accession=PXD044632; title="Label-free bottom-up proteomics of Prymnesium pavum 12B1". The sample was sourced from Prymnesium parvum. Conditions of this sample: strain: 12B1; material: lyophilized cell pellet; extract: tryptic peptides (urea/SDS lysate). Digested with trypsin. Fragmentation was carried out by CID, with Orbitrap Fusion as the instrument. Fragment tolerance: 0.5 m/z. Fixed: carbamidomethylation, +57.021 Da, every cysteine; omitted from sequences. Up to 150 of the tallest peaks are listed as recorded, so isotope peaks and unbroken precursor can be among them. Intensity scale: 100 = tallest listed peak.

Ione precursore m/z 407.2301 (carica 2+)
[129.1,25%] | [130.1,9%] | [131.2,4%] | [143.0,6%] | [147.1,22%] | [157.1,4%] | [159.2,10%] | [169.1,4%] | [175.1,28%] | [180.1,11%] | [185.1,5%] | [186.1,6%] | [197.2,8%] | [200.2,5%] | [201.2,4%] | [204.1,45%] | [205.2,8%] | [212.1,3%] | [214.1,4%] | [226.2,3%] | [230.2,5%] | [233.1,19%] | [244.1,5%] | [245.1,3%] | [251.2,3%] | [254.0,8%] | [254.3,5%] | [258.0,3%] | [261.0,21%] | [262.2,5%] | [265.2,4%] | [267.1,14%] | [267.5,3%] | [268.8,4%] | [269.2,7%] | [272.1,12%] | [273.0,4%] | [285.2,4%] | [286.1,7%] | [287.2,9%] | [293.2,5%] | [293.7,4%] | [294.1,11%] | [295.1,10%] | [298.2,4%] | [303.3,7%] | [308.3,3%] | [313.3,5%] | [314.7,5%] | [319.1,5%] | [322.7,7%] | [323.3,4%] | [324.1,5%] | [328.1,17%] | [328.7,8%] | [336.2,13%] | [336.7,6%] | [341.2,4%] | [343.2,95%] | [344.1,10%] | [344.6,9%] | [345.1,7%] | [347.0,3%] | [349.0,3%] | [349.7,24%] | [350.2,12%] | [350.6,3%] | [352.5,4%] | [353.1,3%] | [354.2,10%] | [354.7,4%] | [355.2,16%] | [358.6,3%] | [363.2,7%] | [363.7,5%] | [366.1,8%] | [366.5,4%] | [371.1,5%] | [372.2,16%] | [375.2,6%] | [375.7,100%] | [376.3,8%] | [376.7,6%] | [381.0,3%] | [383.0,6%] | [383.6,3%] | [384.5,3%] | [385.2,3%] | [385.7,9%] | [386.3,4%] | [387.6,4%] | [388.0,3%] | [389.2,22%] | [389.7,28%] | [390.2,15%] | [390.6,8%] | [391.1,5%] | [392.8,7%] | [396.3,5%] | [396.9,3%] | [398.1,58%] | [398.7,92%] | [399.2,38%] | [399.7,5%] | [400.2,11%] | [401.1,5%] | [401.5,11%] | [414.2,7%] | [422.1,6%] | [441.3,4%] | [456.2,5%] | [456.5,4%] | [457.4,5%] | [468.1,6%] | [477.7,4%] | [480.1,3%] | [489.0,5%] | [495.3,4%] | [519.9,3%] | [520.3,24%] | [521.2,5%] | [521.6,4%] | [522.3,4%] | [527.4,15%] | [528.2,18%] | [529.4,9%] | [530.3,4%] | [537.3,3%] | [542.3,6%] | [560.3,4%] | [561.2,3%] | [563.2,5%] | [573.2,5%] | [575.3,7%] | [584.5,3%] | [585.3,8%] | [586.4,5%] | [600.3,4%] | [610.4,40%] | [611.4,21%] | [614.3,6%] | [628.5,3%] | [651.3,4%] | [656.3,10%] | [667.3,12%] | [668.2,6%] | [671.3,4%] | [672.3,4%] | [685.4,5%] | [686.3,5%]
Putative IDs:
1) GASALAAPR (prob. 80%)
2) RPGLADGK (prob. 10%)
More than one sequence is compatible with the scan.
Neutral mass: 812.446 Da
Peak identities under the best match:
ion	m/z
y1	175.1
y2	272.1
y3	343.2
y5	527.4
b2	129.1
b4	287.2
b7	542.3
p-18^2	398.7